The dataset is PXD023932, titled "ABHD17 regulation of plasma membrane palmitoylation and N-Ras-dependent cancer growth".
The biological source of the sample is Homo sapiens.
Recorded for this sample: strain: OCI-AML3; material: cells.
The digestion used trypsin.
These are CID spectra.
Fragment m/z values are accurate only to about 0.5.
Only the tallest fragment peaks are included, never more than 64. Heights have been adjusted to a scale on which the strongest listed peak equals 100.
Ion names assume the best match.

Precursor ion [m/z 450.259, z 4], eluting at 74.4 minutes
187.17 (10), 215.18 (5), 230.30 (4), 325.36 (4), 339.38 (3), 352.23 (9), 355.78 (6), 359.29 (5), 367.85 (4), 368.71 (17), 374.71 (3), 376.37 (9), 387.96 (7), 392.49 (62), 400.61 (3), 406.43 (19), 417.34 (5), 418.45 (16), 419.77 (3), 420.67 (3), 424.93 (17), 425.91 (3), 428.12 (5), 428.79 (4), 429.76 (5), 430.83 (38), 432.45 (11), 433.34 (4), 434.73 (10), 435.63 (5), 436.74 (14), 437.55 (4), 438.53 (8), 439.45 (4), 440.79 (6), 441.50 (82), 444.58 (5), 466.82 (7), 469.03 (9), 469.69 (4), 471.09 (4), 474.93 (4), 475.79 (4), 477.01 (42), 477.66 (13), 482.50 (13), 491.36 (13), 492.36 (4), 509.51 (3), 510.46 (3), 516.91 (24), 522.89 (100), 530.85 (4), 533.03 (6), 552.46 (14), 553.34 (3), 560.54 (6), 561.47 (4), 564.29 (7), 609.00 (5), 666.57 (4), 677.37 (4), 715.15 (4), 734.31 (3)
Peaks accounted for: 376.37 is y1 +K[TMT6plex], 491.36 is y2 +D, 424.93 is y3++ +K[TMT6plex], 482.50 is y4++ +D, 215.18 is b2 +TL, 352.23 is b3 +H, 564.29 is b5 +PD, 677.37 is b6 +L, 734.31 is b7 +G, 418.45 is b8++ +T, 436.74 is b10+++ +DK[TMT6plex], 552.46 is y6-H2O++, 187.17 is a2, 492.36 is y2 isotope
Peptide call: TLHPDLGTDK[TMT6plex]DK[TMT6plex]
Confidence: 0.99
Not ruled out: nothing close
Calculated mass: 1797.0038 Da
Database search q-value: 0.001
Species: Homo sapiens
Observed mass: 1797.007 Da
Order not fixed by the main ion series: T1-L2, P4-D5